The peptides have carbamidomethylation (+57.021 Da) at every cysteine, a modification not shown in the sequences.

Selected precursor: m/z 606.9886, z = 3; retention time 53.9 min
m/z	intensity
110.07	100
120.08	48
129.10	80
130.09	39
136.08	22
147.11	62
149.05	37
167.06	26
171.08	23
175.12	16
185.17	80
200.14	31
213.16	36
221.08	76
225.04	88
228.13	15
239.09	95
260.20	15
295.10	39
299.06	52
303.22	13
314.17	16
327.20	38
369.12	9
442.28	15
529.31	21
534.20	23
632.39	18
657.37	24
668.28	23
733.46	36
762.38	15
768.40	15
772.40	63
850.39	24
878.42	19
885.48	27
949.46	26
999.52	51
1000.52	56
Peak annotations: [(110.07, "imm(H)"), (129.10, "y1-H2O+"), (147.11, "y1+"), (130.09, "y1-NH3+"), (949.46, "b9+"), (171.08, "b2+"), (668.28, "b6+"), (878.42, "b8+"), (632.39, "y6+"), (260.20, "y2+"), (768.40, "y14++")]
Possible sequences:
#1 [Delta:H(2)C(2)]-SGIHCSPLAHTTLGTLK	good, 85%
#2 another sequence or form	speculative, 15%
Calculated monoisotopic mass: 1817.9458 Da; Backbone bonds with an ion: 8 of 16; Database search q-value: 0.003; From protein: cysteine desulfurase (CD630_36700, Q181S2); Residues: 333-349; Precursor neutral mass: 1817.944 Da; Stretches of unproven order: S1-G2, H4-S6, P7-L8, H10-T11, T12-T15

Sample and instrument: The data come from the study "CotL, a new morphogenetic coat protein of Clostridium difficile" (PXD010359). Sample species: Clostridioides difficile 630. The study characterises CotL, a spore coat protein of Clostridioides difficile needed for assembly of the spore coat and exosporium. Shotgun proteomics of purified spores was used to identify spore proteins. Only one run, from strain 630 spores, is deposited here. Experimental condition: strain: 630; material: spores; extract: total spore proteins, urea 8 M. The digest was prepared with trypsin. Acquisition: HCD on Q Exactive HF.